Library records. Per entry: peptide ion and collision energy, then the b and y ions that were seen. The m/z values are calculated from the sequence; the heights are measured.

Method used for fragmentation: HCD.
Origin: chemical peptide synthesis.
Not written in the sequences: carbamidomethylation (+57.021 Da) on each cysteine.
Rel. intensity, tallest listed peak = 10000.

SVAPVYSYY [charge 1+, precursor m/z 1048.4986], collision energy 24
BEGIN PEAKS
(258.145,300) (b3+)
(345.145,400) (y2+)
(355.198,600) (b4+)
(432.177,100) (y3+)
(454.266,1500) (b5+)
(595.240,1200) (y4+)
(617.329,2900) (b6+)
(704.361,2400) (b7+)
(791.361,10000) (y6+)
(862.398,3501) (y7+)
(867.425,2300) (b8+)
END PEAKS

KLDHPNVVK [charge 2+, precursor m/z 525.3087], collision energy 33
BEGIN PEAKS
(147.113,10000) (y1+)
(242.186,1268) (b2+)
(246.181,4367) (y2+)
(345.250,564) (y3+)
(347.206,704) (y6++)
(353.188,3521) (b6++)
(357.213,4931) (b3+)
(402.722,8453) (b7++)
(404.719,2536) (y7++)
(452.256,2957) (b8++)
(459.293,704) (y4+)
(461.261,1831) (y8++)
(494.272,5633) (b4+)
(556.345,8872) (y5+)
(693.404,6761) (y6+)
(705.368,1831) (b6+)
(804.436,5774) (b7+)
(808.431,6761) (y7+)
(903.505,6620) (b8+)
(921.515,5633) (y8+)
END PEAKS

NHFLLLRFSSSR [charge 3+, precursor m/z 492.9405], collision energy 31
BEGIN PEAKS
(175.119,700) (y1+)
(252.109,2200) (b2+)
(399.178,400) (b3+)
(426.738,500) (y7++)
(436.215,100) (y4+)
(483.280,1100) (y8++)
(512.262,100) (b4+)
(539.822,4199) (y9++)
(583.283,500) (y5+)
(613.356,10000) (y10++)
(681.886,400) (y11++)
END PEAKS

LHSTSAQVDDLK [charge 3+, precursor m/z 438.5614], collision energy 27
BEGIN PEAKS
(147.113,1100) (y1+)
(251.150,1801) (b2+)
(260.197,4500) (y2+)
(263.635,100) (b5++)
(295.163,700) (y5++)
(299.153,700) (b6++)
(338.182,500) (b3+)
(359.193,400) (y6++)
(363.182,600) (b7++)
(375.224,1400) (y3+)
(439.230,600) (b4+)
(490.251,6802) (y4+)
(526.262,3000) (b5+)
(589.319,10000) (y5+)
(597.299,4199) (b6+)
(717.378,2300) (y6+)
(725.358,2600) (b7+)
(788.415,200) (y7+)
END PEAKS

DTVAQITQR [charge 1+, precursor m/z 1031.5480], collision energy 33
BEGIN PEAKS
(175.119,3799) (y1+)
(217.082,500) (b2+)
(303.178,900) (y2+)
(316.150,2600) (b3+)
(387.187,5000) (b4+)
(404.225,1500) (y3+)
(515.246,2600) (b5+)
(517.309,800) (y4+)
(628.330,1899) (b6+)
(645.368,300) (y5+)
(716.405,600) (y6+)
(729.378,600) (b7+)
(815.473,300) (y7+)
(916.521,10000) (y8+)
END PEAKS

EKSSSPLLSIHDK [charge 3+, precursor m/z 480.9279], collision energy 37
BEGIN PEAKS
(147.113,900) (y1+)
(200.103,100) (y3++)
(258.145,900) (b2+)
(262.140,3000) (y2+)
(308.650,500) (b6++)
(345.177,1100) (b3+)
(356.703,300) (y6++)
(399.199,10000) (y3+)
(432.209,200) (b4+)
(461.771,900) (y8++)
(512.283,2200) (y4+)
(519.241,2100) (b5+)
(599.315,8901) (y5+)
(616.294,600) (b6+)
(712.399,6899) (y6+)
(729.378,900) (b7+)
(825.483,1500) (y7+)
(922.536,700) (y8+)
(1009.568,100) (y9+)
END PEAKS

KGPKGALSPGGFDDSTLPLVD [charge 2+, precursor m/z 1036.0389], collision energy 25
BEGIN PEAKS
(233.113,536) (y2+)
(411.271,179) (b4+)
(443.250,10000) (y4+)
(556.334,714) (y5+)
(652.414,714) (b7+)
(739.446,1428) (b8+)
(744.414,179) (y7+)
(758.376,893) (b16++)
(814.918,4285) (b17++)
(863.444,1250) (b18++)
(919.986,4285) (b19++)
(943.481,179) (y19++)
(969.520,7856) (b20++)
(971.991,357) (y20++)
(1212.637,179) (b13+)
(1327.664,179) (b14+)
(1332.632,357) (y13+)
(1628.828,179) (b17+)
END PEAKS

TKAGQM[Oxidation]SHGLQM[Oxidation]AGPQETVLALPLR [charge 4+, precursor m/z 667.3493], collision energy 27
BEGIN PEAKS
(175.119,400) (y1+)
(193.132,100) (y3++)
(230.150,300) (b2+)
(249.674,100) (y4++)
(341.734,500) (y6++)
(385.256,2900) (y3+)
(391.268,100) (y7++)
(434.869,200) (b12+++)
(477.555,400) (b14+++)
(498.340,3201) (y4+)
(509.906,100) (b15+++)
(552.592,900) (b16+++)
(569.377,6201) (y5+)
(578.282,400) (b11++)
(595.607,1600) (b17+++)
(618.869,200) (y11++)
(629.289,1300) (b18+++)
(633.302,200) (b6+)
(651.800,500) (b12++)
(662.312,200) (b19+++)
(682.461,10000) (y6+)
(687.319,1400) (b13++)
(700.007,100) (b20+++)
(715.829,4399) (b14++)
(764.356,300) (b15++)
(781.529,1500) (y7+)
(828.385,2200) (b16++)
(882.577,700) (y8+)
(892.906,1400) (b17++)
(943.430,1700) (b18++)
(992.964,1500) (b19++)
(1011.620,400) (y9+)
(1049.506,200) (b20++)
(1085.025,300) (b21++)
END PEAKS

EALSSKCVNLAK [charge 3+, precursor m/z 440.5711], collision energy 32
BEGIN PEAKS
(147.113,4299) (y1+)
(201.087,1100) (b2+)
(218.150,3601) (y2+)
(331.234,1600) (y3+)
(401.203,200) (b4+)
(416.739,2900) (y7++)
(445.277,3101) (y4+)
(460.255,3999) (y8++)
(488.235,200) (b5+)
(503.771,10000) (y9++)
(544.345,2200) (y5+)
(560.313,1700) (y10++)
(595.832,400) (y11++)
(704.376,7402) (y6+)
(832.471,1300) (y7+)
(919.503,700) (y8+)
(1006.535,500) (y9+)
END PEAKS

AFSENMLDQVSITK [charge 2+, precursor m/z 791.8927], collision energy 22
BEGIN PEAKS
(147.113,1300) (y1+)
(219.113,2500) (b2+)
(248.160,5000) (y2+)
(306.145,1400) (b3+)
(361.245,1700) (y3+)
(435.187,1200) (b4+)
(448.277,6499) (y4+)
(547.345,1600) (y5+)
(549.230,1200) (b5+)
(574.803,400) (y10++)
(639.324,400) (y11++)
(675.404,1899) (y6+)
(680.271,2500) (b6+)
(682.840,5498) (y12++)
(756.374,1100) (y13++)
(790.430,7100) (y7+)
(793.355,1300) (b7+)
(903.515,10000) (y8+)
(908.382,1000) (b8+)
(1034.555,3101) (y9+)
(1036.440,600) (b9+)
(1135.509,2700) (b10+)
(1148.598,4199) (y10+)
(1222.541,800) (b11+)
(1277.641,1300) (y11+)
(1335.625,800) (b12+)
(1364.673,3201) (y12+)
(1436.673,500) (b13+)
END PEAKS

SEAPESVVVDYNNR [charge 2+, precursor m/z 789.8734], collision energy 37
BEGIN PEAKS
(175.119,1200) (y1+)
(217.082,6299) (b2+)
(288.119,1200) (b3+)
(289.162,600) (y2+)
(385.172,300) (b4+)
(403.205,800) (y3+)
(514.214,100) (b5+)
(566.268,9102) (y4+)
(601.246,100) (b6+)
(646.318,300) (y11++)
(681.295,4199) (y5+)
(700.315,100) (b7+)
(780.363,6299) (y6+)
(879.432,10000) (y7+)
(978.500,2700) (y8+)
(1065.532,6699) (y9+)
(1176.542,800) (b11+)
(1194.575,2800) (y10+)
(1291.628,3601) (y11+)
(1362.665,500) (y12+)
END PEAKS

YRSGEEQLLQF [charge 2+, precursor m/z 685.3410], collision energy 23
BEGIN PEAKS
(166.086,700) (y1+)
(294.145,4700) (y2+)
(320.172,500) (b2+)
(407.229,1000) (y3+)
(425.688,1000) (b7++)
(482.230,3899) (b8++)
(520.313,300) (y4+)
(538.772,3401) (b9++)
(593.268,400) (b5+)
(602.801,4700) (b10++)
(648.372,200) (y5+)
(722.310,700) (b6+)
(850.369,2700) (b7+)
(963.453,6602) (b8+)
(1050.510,100) (y9+)
(1076.537,10000) (b9+)
(1204.596,800) (b10+)
END PEAKS

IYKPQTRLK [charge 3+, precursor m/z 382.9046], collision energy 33
BEGIN PEAKS
(147.113,300) (y1+)
(371.732,2700) (y6++)
(435.780,900) (y7++)
(517.346,800) (y4+)
(645.404,1200) (y5+)
(742.457,10000) (y6+)
END PEAKS